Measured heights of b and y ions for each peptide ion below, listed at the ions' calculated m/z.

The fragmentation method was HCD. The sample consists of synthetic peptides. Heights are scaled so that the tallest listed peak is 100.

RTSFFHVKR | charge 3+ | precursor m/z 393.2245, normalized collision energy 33
{175.119, 73} [y_1],
{201.645, 1} [y_3 2+],
{258.156, 2} [b_2],
{270.174, 35} [y_4 2+],
{303.214, 37} [y_2],
{343.708, 6} [y_5 2+],
{345.188, 30} [b_3],
{388.696, 6} [b_6 2+],
{402.282, 100} [y_3],
{417.243, 1} [y_6 2+],
{460.759, 3} [y_7 2+],
{492.257, 69} [b_4],
{511.283, 4} [y_8 2+],
{539.341, 60} [y_4],
{639.325, 75} [b_5],
{686.410, 12} [y_5],
{776.384, 5} [b_6],
{833.478, 2} [y_6],
{920.510, 2} [y_7],
{1021.558, 2} [y_8]

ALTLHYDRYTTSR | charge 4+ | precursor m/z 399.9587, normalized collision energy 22
{185.128, 5} [b_2],
{392.209, 2} [y_6 2+],
{400.191, 39} [y_9 3+],
{437.886, 10} [y_10 3+],
{449.723, 2} [y_7 2+],
{471.569, 100} [y_11 3+],
{474.905, 5} [b_12 3+],
{509.263, 40} [y_12 3+],
{531.254, 15} [y_8 2+],
{599.784, 25} [y_9 2+],
{656.326, 5} [y_10 2+],
{706.849, 2} [y_11 2+],
{711.854, 1} [b_12 2+]

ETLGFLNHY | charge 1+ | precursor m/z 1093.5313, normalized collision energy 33
{231.098, 5} [b_2],
{319.140, 100} [y_2],
{344.182, 3} [b_3],
{401.203, 14} [b_4],
{433.183, 60} [y_3],
{546.267, 30} [y_4],
{548.271, 20} [b_5],
{661.356, 8} [b_6],
{693.336, 12} [y_5],
{750.357, 28} [y_6],
{775.398, 7} [b_7],
{863.441, 13} [y_7],
{912.457, 29} [b_8],
{964.489, 5} [y_8]

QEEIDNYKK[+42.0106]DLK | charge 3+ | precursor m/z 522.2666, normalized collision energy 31
{147.113, 67} [y_1],
{260.197, 100} [y_2],
{337.216, 6} [y_5 2+],
{375.224, 8} [y_3],
{418.747, 10} [y_6 2+],
{475.769, 35} [y_7 2+],
{533.282, 89} [y_8 2+],
{545.329, 41} [y_4],
{589.824, 52} [y_9 2+],
{595.788, 11} [b_9 2+],
{654.346, 43} [y_10 2+],
{673.424, 28} [y_5],
{709.844, 8} [b_11 2+],
{836.488, 7} [y_6],
{950.531, 5} [y_7],
{1065.557, 16} [y_8]

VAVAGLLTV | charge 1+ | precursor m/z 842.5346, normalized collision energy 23
{219.134, 3} [y_2],
{270.181, 3} [b_3],
{332.218, 2} [y_3],
{341.218, 9} [b_4],
{398.240, 9} [b_5],
{445.302, 3} [y_4],
{502.324, 9} [y_5],
{511.324, 87} [b_6],
{573.361, 18} [y_6],
{624.408, 100} [b_7],
{672.429, 8} [y_7],
{725.456, 38} [b_8]

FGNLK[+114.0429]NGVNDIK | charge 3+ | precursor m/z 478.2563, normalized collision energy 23
{147.113, 21} [y_1],
{205.097, 27} [b_2],
{245.137, 3} [y_4 2+],
{260.197, 72} [y_2],
{294.671, 3} [y_5 2+],
{319.140, 42} [b_3],
{323.182, 4} [y_6 2+],
{337.685, 29} [b_5 2+],
{375.224, 6} [y_3],
{380.203, 21} [y_7 2+],
{394.706, 15} [b_6 2+],
{423.217, 8} [b_7 2+],
{432.224, 31} [b_4],
{472.751, 10} [b_8 2+],
{489.267, 93} [y_4],
{501.272, 34} [y_8 2+],
{557.814, 18} [y_9 2+],
{587.286, 29} [b_10 2+],
{588.335, 31} [y_5],
{614.836, 38} [y_10 2+],
{643.347, 71} [y_11 2+],
{645.357, 75} [y_6],
{674.362, 30} [b_5],
{759.400, 100} [y_7],
{788.405, 6} [b_6],
{845.426, 9} [b_7],
{944.495, 4} [b_8],
{1001.537, 4} [y_8]

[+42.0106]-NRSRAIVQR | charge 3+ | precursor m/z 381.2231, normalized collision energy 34
{175.119, 97} [y_1],
{201.627, 4} [y_3 2+],
{278.651, 33} [b_4 2+],
{303.178, 38} [y_2],
{313.162, 15} [b_2],
{314.170, 16} [b_5 2+],
{370.712, 29} [b_6 2+],
{371.738, 8} [y_6 2+],
{400.194, 9} [b_3],
{402.246, 100} [y_3],
{415.254, 45} [y_7 2+],
{420.246, 29} [b_7 2+],
{484.275, 25} [b_8 2+],
{515.330, 32} [y_4],
{586.367, 29} [y_5]

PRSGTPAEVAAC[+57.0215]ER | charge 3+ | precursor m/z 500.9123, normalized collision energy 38
{175.119, 19} [y_1],
{250.135, 3} [b_5 2+],
{254.161, 5} [b_2],
{268.118, 1} [y_4 2+],
{298.661, 28} [b_6 2+],
{304.162, 7} [y_2],
{334.180, 8} [b_7 2+],
{398.215, 3} [b_4],
{398.701, 12} [b_8 2+],
{448.235, 2} [b_9 2+],
{464.192, 24} [y_3],
{499.262, 41} [b_5],
{535.229, 62} [y_4],
{596.315, 2} [b_6],
{606.266, 100} [y_5],
{667.352, 38} [b_7],
{705.335, 35} [y_6],
{796.395, 75} [b_8],
{834.377, 16} [y_7],
{895.463, 3} [b_9],
{905.415, 5} [y_8]

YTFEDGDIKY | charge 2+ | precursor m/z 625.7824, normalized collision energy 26
{182.081, 18} [y_1],
{265.118, 82} [b_2],
{310.176, 33} [y_2],
{412.187, 4} [b_3],
{423.260, 24} [y_3],
{493.727, 26} [y_8 2+],
{535.245, 4} [b_9 2+],
{538.287, 2} [y_4],
{541.229, 7} [b_4],
{544.251, 8} [y_9 2+],
{595.309, 13} [y_5],
{656.256, 5} [b_5],
{710.336, 27} [y_6],
{828.305, 11} [b_7],
{839.378, 32} [y_7],
{941.389, 7} [b_8],
{986.447, 100} [y_8],
{1069.484, 5} [b_9],
{1087.494, 27} [y_9]

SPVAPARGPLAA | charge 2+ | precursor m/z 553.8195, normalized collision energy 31
{161.092, 4} [y_2],
{185.092, 18} [b_2],
{284.160, 29} [b_3],
{355.198, 23} [b_4],
{376.724, 7} [y_8 2+],
{412.243, 2} [y_9 2+],
{473.777, 3} [b_10 2+],
{509.296, 3} [b_11 2+],
{510.303, 6} [y_11 2+],
{584.352, 1} [y_6],
{655.389, 3} [y_7],
{736.410, 2} [b_8],
{752.441, 100} [y_8],
{823.478, 51} [y_9],
{922.547, 22} [y_10],
{946.547, 3} [b_10]